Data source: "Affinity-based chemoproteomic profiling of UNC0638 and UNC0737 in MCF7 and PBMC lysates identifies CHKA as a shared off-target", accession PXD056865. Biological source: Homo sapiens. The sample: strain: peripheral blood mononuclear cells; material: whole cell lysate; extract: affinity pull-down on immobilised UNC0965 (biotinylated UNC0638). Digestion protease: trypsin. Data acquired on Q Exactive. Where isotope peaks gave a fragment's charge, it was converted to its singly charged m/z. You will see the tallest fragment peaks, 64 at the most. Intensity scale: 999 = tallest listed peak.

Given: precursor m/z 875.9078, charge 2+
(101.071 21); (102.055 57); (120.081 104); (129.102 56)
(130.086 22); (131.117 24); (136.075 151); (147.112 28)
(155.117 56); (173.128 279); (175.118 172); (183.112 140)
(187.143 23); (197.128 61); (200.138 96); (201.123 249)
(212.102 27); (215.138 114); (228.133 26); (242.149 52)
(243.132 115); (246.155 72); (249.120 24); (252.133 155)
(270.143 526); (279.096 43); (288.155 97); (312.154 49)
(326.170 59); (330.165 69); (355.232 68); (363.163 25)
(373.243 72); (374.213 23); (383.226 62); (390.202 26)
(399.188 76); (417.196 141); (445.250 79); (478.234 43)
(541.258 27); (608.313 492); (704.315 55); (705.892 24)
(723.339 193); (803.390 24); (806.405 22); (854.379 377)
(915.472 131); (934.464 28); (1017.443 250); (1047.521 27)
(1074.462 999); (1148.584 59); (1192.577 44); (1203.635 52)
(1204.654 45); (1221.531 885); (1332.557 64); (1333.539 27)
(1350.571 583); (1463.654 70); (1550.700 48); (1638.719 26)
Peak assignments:
- y1, 175.118
- y2, 246.155
- y3, 374.213
- y4, 445.250
- y5, 608.313
- y6, 723.339
- y7, 854.379
- y8, 1017.443
- y9, 1074.462
- y10, 1221.531
- y11, 1350.571
- y12, 1463.654
- y13, 1550.700
- b2, 201.123
- b3, 288.155
- y11-H2O, 1332.557
- y11-NH3, 1333.539
- b2-H2O, 183.112
- b3-H2O, 270.143
- b4-H2O, 383.226
- a2, 173.128
- IE-CO internal, 215.138
- IE internal, 243.132
- DY internal, 279.096
- SIE-H2O internal, 312.154
- SIE internal, 330.165
- YAQ internal, 363.163
- IEF internal, 390.202
- SSIE internal, 417.196
- imm. Q, 101.071
- imm. E, 102.055
- imm. F, 120.081
- imm. Y, 136.075
Putative peptide: ISSIEFGYMDYAQAR
Confidence in the match: 99%
Also possible: none
Modifications: none
Precursor error: -1.2 ppm
Bonds covered: 13 of 14
Neutral mass: 1749.801 Da